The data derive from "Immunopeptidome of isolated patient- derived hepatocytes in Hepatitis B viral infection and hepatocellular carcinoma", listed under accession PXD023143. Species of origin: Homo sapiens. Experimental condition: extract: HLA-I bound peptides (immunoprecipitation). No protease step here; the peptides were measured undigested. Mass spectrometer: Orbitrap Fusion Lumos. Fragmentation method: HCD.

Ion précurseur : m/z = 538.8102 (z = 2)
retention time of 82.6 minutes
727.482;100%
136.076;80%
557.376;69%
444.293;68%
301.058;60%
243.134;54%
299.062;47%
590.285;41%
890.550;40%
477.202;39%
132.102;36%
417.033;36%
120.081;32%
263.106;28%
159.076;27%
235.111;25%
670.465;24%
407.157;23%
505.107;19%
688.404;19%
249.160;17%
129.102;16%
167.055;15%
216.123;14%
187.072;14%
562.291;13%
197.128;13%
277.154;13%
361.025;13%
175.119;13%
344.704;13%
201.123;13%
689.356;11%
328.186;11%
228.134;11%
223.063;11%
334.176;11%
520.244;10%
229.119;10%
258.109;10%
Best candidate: DAYGLLGVLR
How sure: 99%
PTMs: none
Precursor mass error: +3.0 ppm
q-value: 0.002
Source protein: Synaptojanin-1 (SYNJ1, O43426)
Fragment ions:
y1	175.119
y4	444.293
y5	557.376
y6	670.465
y7	727.482
y8	890.550
b2	187.072
b4	407.157
b5	520.244
a2	159.076
internal YGL	334.176
immonium Y	136.076